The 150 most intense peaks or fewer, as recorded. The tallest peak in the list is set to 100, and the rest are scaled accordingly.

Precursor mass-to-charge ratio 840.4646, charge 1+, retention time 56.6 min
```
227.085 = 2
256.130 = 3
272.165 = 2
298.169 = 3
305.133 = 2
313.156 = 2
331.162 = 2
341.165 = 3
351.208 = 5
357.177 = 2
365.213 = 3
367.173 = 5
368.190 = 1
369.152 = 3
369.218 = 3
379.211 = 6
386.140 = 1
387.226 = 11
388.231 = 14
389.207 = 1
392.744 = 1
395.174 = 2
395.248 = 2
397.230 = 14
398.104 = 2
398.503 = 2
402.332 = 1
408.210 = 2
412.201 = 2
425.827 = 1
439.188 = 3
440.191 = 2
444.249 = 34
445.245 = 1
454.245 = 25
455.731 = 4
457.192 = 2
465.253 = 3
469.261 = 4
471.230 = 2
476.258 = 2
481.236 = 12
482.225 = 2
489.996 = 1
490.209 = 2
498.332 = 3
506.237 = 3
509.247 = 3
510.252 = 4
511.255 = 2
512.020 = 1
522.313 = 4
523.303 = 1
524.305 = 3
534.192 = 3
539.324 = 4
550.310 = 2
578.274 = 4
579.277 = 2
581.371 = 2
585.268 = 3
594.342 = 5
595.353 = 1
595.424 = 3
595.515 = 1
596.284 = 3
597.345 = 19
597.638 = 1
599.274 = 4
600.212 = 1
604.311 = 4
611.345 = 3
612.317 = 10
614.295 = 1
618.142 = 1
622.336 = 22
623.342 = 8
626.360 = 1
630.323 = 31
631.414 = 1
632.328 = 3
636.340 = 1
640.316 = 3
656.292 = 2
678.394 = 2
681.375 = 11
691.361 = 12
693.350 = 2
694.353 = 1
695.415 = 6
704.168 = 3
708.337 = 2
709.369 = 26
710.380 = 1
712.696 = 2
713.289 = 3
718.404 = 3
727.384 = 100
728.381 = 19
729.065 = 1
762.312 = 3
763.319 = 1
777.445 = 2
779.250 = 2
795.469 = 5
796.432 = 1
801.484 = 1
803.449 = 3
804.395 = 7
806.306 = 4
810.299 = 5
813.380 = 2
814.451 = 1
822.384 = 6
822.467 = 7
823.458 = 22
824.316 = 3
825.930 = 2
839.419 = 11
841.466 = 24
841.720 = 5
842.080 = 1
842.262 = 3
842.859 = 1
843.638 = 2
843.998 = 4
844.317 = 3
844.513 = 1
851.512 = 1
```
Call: IPWGPASI, 99%
Modifications: none
Calculated mass: 839.4541 Da
Matched intensity: 55%
Bond coverage: 6 of 7
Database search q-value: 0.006
Neutral mass: 839.457 Da
Order taken from the database: P5-A6
Labelled peaks:
- internal PAS, 256.13
- y3-H2O, 272.17
- internal GPAS, 313.16
- internal PWG, 341.17
- y4-H2O, 369.22
- y4, 387.23
- b3, 397.23
- internal WGPA, 412.20
- y5, 444.25
- y5 isotope, 445.25
- b4, 454.25
- internal PWGPA, 509.25
- a6, 594.34
- a6 isotope, 595.35
- internal PWGPAS, 596.28
- b6-H2O, 604.31
- y6-H2O, 612.32
- b6, 622.34
- b6 isotope, 623.34
- y6, 630.32
- a7, 681.38
- b7-H2O, 691.36
- b7, 709.37
- b7 isotope, 710.38
- y7, 727.38
- y7 isotope, 728.38
- precursor-H2O, 822.47
- precursor-NH3, 823.46

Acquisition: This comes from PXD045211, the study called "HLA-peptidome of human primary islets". Source organism: Homo sapiens. Experimental condition: material: pancreatic islets; clinical group: non-diabetic donor; treatment: none (untreated); extract: HLA class I-bound peptides (W6/32 immunoprecipitation). The analysis was done without digesting the sample with a protease. For these measurements the instrument was timsTOF SCP.